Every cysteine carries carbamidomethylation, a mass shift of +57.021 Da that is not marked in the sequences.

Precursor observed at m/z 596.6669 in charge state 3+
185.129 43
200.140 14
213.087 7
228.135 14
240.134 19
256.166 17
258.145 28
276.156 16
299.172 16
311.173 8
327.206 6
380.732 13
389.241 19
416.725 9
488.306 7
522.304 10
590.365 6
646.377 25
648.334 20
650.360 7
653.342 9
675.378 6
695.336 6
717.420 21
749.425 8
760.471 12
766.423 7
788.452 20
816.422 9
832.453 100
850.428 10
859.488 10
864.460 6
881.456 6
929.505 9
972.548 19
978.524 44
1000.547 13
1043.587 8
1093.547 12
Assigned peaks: [(276.156, "y2"), (389.241, "y3"), (488.306, "y4"), (646.377, "y6"), (717.420, "y7"), (788.452, "y8"), (859.488, "y9"), (1093.547, "y11"), (185.129, "b2"), (256.166, "b3"), (832.453, "b8"), (929.505, "b9"), (1000.547, "b10"), (258.145, "y2-H2O"), (972.548, "a10"), (200.140, "internal-IN-CO"), (228.135, "internal-IN"), (240.134, "internal-PAA"), (299.172, "internal-AIN"), (311.173, "internal-PAAA")]
Peptide: ALAINLVDPAAAGTVIEK with a sodium ion in place of a proton (+21.982 Da); the site is not settled (0.90)
Neutral mass: 1786.979 Da

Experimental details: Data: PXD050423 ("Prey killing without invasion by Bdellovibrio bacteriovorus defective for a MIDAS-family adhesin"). The sample: organism: Escherichia coli prey with Bdellovibrio bacteriovorus predator; strain: B. bacteriovorus HD100 Δbd0875 on E. coli S17-1; material: empty bdelloplasts enriched by Percoll gradient; genotype: predator deletion of bd0875 (MIDAS adhesin). The proteins underwent trypsin digestion. Mass spectrometer: Q Exactive. Fragmentation method: HCD.